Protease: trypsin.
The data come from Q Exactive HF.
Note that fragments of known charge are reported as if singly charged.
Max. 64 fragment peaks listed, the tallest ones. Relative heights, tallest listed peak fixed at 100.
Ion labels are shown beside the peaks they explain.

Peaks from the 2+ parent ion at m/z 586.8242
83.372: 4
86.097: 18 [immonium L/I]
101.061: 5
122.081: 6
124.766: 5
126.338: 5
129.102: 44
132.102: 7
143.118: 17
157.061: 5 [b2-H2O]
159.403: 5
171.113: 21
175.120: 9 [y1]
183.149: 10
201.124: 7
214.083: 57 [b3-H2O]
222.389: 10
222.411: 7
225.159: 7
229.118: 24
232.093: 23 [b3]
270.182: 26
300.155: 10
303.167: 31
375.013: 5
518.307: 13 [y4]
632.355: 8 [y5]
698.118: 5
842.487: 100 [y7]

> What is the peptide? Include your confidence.
* SSGVPLNPVFR | 99%

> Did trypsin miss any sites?
No missed cleavages.

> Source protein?
NADH-ubiquinone oxidoreductase 21.3 kDa subunit (BJF96_g2630, A0AA44WMK6), residues 78 to 88 (other genes whose proteins hold it: 1).

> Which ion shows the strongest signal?
m/z 842.487 is labelled y7, which refers to the last 7 residues (PLNPVFR), charge 1+.